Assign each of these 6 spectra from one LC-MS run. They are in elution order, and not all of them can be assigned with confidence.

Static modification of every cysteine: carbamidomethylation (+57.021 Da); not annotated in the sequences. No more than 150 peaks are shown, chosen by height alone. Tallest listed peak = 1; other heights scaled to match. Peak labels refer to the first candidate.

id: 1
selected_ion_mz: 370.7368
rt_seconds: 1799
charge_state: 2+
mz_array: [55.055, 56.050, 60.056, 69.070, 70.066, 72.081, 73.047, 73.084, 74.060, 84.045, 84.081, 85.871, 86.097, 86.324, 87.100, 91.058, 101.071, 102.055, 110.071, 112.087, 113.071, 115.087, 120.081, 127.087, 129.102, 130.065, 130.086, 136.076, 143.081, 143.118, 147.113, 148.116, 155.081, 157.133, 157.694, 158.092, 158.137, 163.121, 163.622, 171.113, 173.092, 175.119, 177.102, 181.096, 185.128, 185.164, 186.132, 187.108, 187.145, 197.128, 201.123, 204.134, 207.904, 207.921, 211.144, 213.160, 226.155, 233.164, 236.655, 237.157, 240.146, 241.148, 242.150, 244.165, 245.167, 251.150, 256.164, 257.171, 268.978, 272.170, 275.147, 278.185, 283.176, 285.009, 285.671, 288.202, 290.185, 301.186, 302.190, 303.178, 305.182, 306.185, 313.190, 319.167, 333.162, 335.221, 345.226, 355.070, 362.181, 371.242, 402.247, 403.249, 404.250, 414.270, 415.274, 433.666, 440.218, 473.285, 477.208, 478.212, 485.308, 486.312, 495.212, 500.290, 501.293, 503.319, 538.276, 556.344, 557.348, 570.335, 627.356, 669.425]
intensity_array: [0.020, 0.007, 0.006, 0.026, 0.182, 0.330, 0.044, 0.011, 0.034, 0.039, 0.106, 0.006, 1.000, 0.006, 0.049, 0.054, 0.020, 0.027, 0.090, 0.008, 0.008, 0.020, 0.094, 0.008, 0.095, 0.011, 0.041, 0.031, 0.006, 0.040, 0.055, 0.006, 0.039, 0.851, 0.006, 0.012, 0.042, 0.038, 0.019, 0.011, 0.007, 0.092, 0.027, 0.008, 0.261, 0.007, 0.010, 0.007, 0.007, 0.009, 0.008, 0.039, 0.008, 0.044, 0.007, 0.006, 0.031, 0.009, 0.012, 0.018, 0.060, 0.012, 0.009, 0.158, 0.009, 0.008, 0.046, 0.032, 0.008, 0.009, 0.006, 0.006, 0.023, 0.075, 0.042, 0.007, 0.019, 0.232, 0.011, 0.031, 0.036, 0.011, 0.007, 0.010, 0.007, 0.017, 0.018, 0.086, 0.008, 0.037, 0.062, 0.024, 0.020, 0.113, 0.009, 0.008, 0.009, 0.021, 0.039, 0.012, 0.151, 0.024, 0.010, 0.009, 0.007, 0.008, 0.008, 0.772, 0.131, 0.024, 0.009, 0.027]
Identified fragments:
m/z 147.113: y_1 +K
m/z 244.165: y_2 +P
m/z 301.186: y_3 +G
m/z 414.270: y_4 +L
m/z 485.308: y_5 +A
m/z 556.344: y_6 +A
m/z 669.425: y_7 +L
m/z 335.221: y_7++
m/z 185.128: b_2 +AL
m/z 256.164: b_3 +A
m/z 129.102: y_1-H2O
m/z 130.086: y_1-NH3
m/z 226.155: y_2-H2O
m/z 283.176: y_3-H2O
m/z 157.133: a_2
m/z 115.087: AA-CO internal
m/z 127.087: GP-CO internal
m/z 143.081: AA internal
m/z 143.118: LG-CO internal
m/z 155.081: GP internal
m/z 171.113: LG internal
m/z 242.150: ALG internal
m/z 70.066: imm. P
m/z 84.081: imm. K-NH3
m/z 86.097: imm. L/I
m/z 87.100: imm. L/I 13C
m/z 148.116: y_1 13C
m/z 158.137: a_2 13C
m/z 186.132: b_2 13C
m/z 245.167: y_2 13C
m/z 302.190: y_3 13C
m/z 415.274: y_4 13C
m/z 486.312: y_5 13C
m/z 557.348: y_6 13C
ID: ALAALGPK
Match confidence: 0.99
Lower-ranked matches: none found
PTMs: none; Theoretical neutral mass: 739.4592 Da; Mass error: -0.2 ppm; Bond coverage: 7 of 7; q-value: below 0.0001

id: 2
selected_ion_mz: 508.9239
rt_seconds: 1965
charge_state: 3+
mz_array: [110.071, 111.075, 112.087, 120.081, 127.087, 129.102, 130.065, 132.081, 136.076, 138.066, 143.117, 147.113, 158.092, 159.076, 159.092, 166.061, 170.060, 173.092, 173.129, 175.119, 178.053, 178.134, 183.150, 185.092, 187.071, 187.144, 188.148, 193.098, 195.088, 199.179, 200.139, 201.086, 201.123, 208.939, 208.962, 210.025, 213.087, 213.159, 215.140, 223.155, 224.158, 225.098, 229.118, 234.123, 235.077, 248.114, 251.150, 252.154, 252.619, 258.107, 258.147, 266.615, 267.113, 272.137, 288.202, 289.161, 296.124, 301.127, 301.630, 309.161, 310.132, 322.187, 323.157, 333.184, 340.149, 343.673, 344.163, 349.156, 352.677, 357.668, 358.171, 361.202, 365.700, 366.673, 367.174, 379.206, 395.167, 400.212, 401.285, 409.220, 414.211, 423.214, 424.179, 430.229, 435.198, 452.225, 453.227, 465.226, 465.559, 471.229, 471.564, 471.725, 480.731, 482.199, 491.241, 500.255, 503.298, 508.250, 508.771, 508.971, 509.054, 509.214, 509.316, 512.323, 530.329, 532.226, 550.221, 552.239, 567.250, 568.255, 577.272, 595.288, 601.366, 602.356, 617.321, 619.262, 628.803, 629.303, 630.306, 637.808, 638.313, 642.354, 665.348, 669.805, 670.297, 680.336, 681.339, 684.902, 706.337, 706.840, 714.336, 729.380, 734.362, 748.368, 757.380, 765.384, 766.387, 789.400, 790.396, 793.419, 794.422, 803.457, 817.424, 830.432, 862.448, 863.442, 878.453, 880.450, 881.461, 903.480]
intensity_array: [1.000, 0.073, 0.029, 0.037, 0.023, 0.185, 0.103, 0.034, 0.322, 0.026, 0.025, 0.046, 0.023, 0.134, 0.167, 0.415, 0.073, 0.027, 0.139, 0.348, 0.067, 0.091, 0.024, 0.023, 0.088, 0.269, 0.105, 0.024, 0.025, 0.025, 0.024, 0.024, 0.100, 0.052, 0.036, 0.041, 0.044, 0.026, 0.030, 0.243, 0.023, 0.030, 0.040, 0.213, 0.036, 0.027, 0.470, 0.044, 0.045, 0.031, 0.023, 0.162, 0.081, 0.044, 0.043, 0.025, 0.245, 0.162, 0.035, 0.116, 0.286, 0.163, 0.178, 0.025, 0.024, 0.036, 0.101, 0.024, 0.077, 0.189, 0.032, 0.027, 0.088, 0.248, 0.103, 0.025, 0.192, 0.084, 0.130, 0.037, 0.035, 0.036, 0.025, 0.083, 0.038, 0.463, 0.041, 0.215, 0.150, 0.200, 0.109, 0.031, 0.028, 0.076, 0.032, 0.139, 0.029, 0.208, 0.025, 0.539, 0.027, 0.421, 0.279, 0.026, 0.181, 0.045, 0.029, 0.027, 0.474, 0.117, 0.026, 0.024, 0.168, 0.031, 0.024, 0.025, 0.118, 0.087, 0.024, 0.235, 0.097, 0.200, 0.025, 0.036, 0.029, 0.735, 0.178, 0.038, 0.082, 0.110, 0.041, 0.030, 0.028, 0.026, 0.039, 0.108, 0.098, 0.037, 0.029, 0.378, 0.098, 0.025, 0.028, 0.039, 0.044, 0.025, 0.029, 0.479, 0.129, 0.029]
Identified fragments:
m/z 175.119: y_1 +R
m/z 289.161: y_2 +N
m/z 452.225: y_3 +Y
m/z 567.250: y_4 +D
m/z 680.336: y_5 +L
m/z 793.419: y_6 +L
m/z 880.450: y_7 +S
m/z 637.808: y_11++
m/z 706.337: y_12++ +H
m/z 471.229: y_12+++
m/z 251.150: b_2 +IH
m/z 379.206: b_4 +GA
m/z 323.157: b_6++ +EH
m/z 366.673: b_7++ +S
m/z 423.214: b_8++ +L
m/z 158.092: y_1-NH3
m/z 272.137: y_2-NH3
m/z 435.198: y_3-NH3
m/z 550.221: y_4-NH3
m/z 862.448: y_7-H2O
m/z 500.255: y_8-H2O++
m/z 628.803: y_11-H2O++
m/z 361.202: b_4-H2O
m/z 714.336: b_7-H2O
m/z 357.668: b_7-H2O++
m/z 414.211: b_8-H2O++
m/z 223.155: a_2
m/z 173.092: AE-CO internal
m/z 173.129: SL-CO internal
m/z 195.088: HG internal
m/z 201.086: AE internal
m/z 201.123: SL internal
m/z 225.098: HS internal
m/z 229.118: LD internal
m/z 258.107: GAE internal
m/z 395.167: HGAE internal
m/z 110.071: imm. H
m/z 112.087: imm. R-NH3
m/z 136.076: imm. Y
m/z 111.075: imm. H 13C
m/z 224.158: a_2 13C
m/z 252.154: b_2 13C
m/z 358.171: b_7-H2O++ 13C
m/z 367.174: b_7++ 13C
m/z 453.227: y_3 13C
m/z 471.564: y_12+++ 13C
m/z 568.255: y_4 13C
m/z 629.303: y_11-H2O++ 13C
m/z 638.313: y_11++ 13C
m/z 681.339: y_5 13C
m/z 706.840: y_12++ 13C
m/z 794.422: y_6 13C
m/z 881.461: y_7 13C
ID: IHGAEHSLLDYNR
Match confidence: 0.99
Lower-ranked matches: none found
PTMs: none; Theoretical neutral mass: 1523.7481 Da; Mass error: +1.2 ppm; Bond coverage: 10 of 12; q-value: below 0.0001

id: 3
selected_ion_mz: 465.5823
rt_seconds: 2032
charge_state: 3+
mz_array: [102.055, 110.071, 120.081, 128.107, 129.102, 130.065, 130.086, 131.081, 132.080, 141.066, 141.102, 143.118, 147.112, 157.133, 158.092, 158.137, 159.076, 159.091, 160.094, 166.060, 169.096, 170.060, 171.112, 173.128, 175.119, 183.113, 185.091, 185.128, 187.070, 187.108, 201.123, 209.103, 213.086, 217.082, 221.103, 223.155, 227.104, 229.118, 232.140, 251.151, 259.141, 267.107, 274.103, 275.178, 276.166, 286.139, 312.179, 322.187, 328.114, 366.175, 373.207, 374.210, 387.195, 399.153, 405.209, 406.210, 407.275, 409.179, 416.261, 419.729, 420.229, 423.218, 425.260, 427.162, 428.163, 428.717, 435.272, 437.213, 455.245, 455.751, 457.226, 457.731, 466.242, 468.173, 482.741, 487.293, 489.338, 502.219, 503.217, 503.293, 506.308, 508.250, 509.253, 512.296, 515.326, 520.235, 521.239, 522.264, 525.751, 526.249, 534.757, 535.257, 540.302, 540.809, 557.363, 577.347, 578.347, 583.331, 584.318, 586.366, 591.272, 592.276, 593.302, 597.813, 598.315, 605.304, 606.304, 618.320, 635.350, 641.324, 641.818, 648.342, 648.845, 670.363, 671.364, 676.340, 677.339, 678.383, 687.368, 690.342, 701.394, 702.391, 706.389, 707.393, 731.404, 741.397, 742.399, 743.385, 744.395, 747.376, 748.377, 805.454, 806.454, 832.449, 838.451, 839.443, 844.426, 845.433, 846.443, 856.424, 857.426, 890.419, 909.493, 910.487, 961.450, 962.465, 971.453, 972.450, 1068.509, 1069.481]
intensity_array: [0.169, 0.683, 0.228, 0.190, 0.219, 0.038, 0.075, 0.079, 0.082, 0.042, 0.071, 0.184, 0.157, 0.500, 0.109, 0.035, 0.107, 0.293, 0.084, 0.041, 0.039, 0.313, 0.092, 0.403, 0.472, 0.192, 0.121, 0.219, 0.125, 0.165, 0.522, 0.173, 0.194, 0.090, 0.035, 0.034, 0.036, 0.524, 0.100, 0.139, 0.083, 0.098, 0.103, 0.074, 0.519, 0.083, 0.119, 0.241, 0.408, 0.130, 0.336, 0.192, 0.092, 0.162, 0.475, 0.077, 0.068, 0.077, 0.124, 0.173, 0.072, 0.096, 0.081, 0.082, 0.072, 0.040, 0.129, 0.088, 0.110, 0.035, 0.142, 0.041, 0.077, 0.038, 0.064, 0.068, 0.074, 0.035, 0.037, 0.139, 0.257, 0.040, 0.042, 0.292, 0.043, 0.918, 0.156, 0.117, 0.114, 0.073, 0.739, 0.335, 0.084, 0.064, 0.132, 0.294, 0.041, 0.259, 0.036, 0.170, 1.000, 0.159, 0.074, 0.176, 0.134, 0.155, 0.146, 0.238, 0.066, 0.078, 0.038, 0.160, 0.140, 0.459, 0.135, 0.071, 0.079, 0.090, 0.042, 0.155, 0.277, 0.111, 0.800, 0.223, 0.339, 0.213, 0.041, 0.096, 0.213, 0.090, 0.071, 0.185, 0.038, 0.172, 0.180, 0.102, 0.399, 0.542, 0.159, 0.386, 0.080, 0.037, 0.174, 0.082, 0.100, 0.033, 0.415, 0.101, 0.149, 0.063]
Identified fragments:
m/z 175.119: y_1 +R
m/z 232.140: y_2 +G
m/z 416.261: y_4 +AI
m/z 515.326: y_5 +V
m/z 586.366: y_6 +A
m/z 701.394: y_7 +D
m/z 838.451: y_8 +H
m/z 419.729: y_8++
m/z 909.493: y_9 +A
m/z 455.245: y_9++
m/z 540.302: y_11++ +GI
m/z 597.813: y_12++ +D
m/z 648.342: y_13++ +T
m/z 201.123: b_2 +VT
m/z 158.092: y_1-NH3
m/z 183.113: b_2-H2O
m/z 676.340: b_7-H2O
m/z 173.128: a_2
m/z 110.071: imm. H
m/z 420.229: y_8++ 13C
m/z 455.751: y_9++ 13C
m/z 540.809: y_11++ 13C
m/z 598.315: y_12++ 13C
m/z 648.845: y_13++ 13C
m/z 702.391: y_7 13C
ID: VTDGIAHDAVAIGR
Match confidence: 0.90
Lower-ranked matches: none found
PTMs: none; Theoretical neutral mass: 1393.7314 Da; Mass error: -4.5 ppm; Bond coverage: 11 of 13; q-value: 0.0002
Likely co-fragmented peptide: ALLHAAEVADETR (3+, m/z 465.91): b_2 185.128, y_2 276.166, y_3 405.209, b_4 435.272, b_5 506.308, y_4 520.235, b_6 577.347, y_5 591.272, y_6 690.342, b_7 706.389, b_8 805.454, y_8 890.419

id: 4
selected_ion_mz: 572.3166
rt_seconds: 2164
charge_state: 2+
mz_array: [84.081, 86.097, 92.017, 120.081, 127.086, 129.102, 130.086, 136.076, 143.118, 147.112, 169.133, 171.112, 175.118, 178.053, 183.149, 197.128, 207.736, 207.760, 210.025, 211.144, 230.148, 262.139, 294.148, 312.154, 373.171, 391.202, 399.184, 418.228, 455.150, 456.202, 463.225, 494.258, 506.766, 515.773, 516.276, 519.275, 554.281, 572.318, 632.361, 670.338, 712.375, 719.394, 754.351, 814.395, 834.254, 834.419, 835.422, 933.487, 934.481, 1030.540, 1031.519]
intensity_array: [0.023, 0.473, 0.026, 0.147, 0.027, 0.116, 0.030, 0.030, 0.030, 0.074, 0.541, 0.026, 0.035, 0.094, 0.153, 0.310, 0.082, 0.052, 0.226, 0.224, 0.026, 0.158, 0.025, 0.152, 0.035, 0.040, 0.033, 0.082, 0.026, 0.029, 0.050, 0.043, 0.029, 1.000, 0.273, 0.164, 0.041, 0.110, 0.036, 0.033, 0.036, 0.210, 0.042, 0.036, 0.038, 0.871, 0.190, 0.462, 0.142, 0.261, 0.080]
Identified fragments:
m/z 147.112: y_1 +K
m/z 262.139: y_2 +D
m/z 418.228: y_4 +GV
m/z 519.275: y_5 +T
m/z 632.361: y_6 +I
m/z 719.394: y_7 +S
m/z 834.419: y_8 +D
m/z 933.487: y_9 +V
m/z 1030.540: y_10 +P
m/z 515.773: y_10++
m/z 211.144: b_2 +IP
m/z 129.102: y_1-H2O
m/z 130.086: y_1-NH3
m/z 506.766: y_10-H2O++
m/z 494.258: b_5-H2O
m/z 183.149: a_2
m/z 572.318: parent++
m/z 169.133: PV-CO internal
m/z 197.128: PV internal
m/z 312.154: PVD internal
m/z 373.171: TGVD internal
m/z 399.184: PVDS internal
m/z 84.081: imm. K-NH3
m/z 86.097: imm. L/I
m/z 516.276: y_10++ 13C
m/z 835.422: y_8 13C
ID: IPVDSITGVDK
Match confidence: 0.99
Lower-ranked matches: none found
PTMs: none; Theoretical neutral mass: 1142.6183 Da; Mass error: +0.3 ppm; Bond coverage: 9 of 10; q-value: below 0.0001

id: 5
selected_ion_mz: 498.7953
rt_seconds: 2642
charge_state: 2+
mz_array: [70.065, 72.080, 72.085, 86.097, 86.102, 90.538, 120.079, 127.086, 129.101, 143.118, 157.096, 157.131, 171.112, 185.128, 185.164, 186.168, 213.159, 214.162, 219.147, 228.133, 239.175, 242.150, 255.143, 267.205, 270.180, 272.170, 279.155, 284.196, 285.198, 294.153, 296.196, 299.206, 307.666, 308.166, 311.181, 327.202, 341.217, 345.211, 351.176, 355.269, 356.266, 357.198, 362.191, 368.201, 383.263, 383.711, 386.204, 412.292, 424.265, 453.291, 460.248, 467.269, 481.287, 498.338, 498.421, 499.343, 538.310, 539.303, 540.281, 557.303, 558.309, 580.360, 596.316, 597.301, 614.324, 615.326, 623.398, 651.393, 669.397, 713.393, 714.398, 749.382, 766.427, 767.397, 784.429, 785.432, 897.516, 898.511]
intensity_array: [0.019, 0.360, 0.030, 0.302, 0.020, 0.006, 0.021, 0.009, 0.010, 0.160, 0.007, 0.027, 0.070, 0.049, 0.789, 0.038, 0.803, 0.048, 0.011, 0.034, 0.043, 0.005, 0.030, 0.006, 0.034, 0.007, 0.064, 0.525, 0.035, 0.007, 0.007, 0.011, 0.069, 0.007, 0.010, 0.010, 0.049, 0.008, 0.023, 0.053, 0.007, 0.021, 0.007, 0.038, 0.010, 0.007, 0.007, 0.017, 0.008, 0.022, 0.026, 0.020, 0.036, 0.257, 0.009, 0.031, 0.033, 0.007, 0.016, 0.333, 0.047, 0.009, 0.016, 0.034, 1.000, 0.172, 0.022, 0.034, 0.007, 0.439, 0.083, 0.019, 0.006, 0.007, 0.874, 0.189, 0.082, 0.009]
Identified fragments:
m/z 272.170: y_2 +PR
m/z 614.324: y_5 +NLD
m/z 307.666: y_5++
m/z 784.429: y_7 +LG
m/z 213.159: b_2 +LV
m/z 383.263: b_4 +LG
m/z 255.143: y_2-NH3
m/z 596.316: y_5-H2O
m/z 597.301: y_5-NH3
m/z 766.427: y_7-H2O
m/z 767.397: y_7-NH3
m/z 383.711: y_7-H2O++
m/z 185.164: a_2
m/z 355.269: a_4
m/z 143.118: LG-CO internal
m/z 171.112: LG internal
m/z 228.133: NL internal
m/z 270.180: VLG internal
m/z 70.065: imm. P
m/z 72.080: imm. V
m/z 86.097: imm. L/I
m/z 186.168: a_2 13C
m/z 214.162: b_2 13C
m/z 308.166: y_5++ 13C
m/z 615.326: y_5 13C
m/z 785.432: y_7 13C
ID: LVLGNLDPR
Match confidence: 0.50
Lower-ranked matches: none found

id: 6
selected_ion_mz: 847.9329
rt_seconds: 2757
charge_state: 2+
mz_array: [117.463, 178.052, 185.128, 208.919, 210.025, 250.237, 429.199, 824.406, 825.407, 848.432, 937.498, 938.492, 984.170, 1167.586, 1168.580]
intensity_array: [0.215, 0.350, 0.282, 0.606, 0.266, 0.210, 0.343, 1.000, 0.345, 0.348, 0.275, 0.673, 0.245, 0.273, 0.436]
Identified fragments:
m/z 824.406: y_8
m/z 937.498: y_9 +L
m/z 1167.586: y_11 +TE
m/z 185.128: b_2 +LA
m/z 429.199: b_4 +ED
m/z 825.407: y_8 13C
ID: LAEDVTELGFVESSAK
Match confidence: 0.90
Lower-ranked matches: none found
PTMs: none; Theoretical neutral mass: 1693.8410 Da; Mass error: +6.0 ppm; Bond coverage: 5 of 15; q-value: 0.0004

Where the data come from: Sampled organism(s): Amycolatopsis mediterranei S699. The sample: material: cells. The sample was digested using trypsin. The measurements were made on Q Exactive.